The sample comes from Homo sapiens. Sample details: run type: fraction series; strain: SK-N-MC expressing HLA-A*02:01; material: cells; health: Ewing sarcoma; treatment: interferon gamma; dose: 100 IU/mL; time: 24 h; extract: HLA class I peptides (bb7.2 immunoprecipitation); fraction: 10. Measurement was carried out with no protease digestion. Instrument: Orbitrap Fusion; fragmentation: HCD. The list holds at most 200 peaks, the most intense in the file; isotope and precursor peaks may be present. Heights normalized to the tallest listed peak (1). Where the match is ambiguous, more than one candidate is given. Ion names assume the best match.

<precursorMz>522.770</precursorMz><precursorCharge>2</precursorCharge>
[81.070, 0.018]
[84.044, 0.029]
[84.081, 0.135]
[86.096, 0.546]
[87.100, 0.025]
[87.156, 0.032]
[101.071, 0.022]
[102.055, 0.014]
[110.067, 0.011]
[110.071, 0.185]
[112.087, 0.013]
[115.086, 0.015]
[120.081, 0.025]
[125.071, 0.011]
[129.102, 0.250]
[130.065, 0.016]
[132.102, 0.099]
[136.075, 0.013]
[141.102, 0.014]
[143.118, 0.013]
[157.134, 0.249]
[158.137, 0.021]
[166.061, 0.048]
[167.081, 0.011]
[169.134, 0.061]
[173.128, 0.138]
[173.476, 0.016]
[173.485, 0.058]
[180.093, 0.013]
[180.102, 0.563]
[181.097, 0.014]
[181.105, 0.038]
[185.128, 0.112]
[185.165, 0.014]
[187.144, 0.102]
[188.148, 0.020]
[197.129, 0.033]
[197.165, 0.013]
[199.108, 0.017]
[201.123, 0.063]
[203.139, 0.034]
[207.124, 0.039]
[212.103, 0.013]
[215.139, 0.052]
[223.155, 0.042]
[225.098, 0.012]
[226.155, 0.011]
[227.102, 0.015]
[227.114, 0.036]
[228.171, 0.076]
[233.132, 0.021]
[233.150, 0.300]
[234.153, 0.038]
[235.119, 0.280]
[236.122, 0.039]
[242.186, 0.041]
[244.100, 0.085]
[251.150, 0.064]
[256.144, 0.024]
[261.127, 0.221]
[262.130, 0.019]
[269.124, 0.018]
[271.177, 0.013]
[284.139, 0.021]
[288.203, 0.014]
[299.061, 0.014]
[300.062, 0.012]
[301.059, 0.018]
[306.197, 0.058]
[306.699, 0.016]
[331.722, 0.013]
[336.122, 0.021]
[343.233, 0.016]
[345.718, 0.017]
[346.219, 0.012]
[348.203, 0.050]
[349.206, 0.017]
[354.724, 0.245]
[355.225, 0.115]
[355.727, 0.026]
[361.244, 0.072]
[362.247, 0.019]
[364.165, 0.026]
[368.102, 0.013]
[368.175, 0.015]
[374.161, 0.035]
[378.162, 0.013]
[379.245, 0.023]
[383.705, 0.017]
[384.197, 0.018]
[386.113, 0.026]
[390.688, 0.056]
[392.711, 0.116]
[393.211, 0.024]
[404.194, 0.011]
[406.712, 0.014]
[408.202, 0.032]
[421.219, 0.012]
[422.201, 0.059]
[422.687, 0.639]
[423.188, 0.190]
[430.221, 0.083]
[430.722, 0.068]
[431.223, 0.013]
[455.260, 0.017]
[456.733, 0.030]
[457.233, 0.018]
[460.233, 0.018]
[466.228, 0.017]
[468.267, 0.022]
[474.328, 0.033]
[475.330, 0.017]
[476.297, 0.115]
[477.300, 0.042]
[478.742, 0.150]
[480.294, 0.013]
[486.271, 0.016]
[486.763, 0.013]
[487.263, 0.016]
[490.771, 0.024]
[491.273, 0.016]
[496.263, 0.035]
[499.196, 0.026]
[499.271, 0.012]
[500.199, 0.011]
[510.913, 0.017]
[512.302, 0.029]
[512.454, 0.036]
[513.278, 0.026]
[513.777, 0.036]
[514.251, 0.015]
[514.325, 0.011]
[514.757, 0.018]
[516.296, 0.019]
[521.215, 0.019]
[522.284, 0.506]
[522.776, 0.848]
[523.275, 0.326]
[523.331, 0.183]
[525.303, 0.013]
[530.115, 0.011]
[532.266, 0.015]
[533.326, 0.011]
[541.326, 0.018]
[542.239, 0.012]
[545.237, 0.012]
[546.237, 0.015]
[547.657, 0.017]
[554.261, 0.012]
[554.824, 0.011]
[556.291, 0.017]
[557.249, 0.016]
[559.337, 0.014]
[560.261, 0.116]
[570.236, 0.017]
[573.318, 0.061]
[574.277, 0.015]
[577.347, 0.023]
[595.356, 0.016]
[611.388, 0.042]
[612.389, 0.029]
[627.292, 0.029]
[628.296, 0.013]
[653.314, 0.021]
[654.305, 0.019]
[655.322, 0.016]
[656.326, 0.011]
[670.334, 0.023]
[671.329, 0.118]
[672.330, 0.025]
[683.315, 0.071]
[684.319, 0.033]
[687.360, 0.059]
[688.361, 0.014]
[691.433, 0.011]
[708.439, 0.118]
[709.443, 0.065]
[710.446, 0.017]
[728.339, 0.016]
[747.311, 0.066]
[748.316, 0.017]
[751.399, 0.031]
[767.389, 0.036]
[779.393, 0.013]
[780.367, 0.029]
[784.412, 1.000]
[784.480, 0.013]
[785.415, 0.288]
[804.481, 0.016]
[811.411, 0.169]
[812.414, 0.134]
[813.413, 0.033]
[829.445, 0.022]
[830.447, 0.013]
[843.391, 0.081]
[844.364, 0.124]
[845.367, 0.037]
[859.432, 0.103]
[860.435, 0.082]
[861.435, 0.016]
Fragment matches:
y1 +I 132.102
y2 +R 288.203
y4 +PM 516.296
y5 +G 573.318
y6 +N 687.360
y7 +P 784.412
y7(2+) 392.711
y8(2+) +M[+15.9949] 466.228
b2 +LM[+15.9949] 261.127
y2-17 271.177
y4-17 499.271
y5-17 556.291
y6-17 670.334
y7-17 767.389
y7-17(2+) 384.197
b2-64 197.129
a2 233.132
precursor-64(2+) 490.771
internal-PNG 269.124
internal-PNGPMR 653.314
immonium L/I 86.096
immonium R-17 112.087
immonium L/I 13C 87.100
b2 13C 262.130
y7(2+) 13C 393.211
precursor-64(2+) 13C 491.273
y6 13C 688.361
y7 13C 785.415
Sequence: LM[+15.9949]PNGPMRI [very high]
Modified residues: oxidation on M2
Molecular formula: C44H77N13O12S2
Share of listed intensity explained: 21%
Cleavages seen: 7 of 8
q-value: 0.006
Measured neutral mass: 1043.525 Da
Order not fixed by the main ion series: P6-M7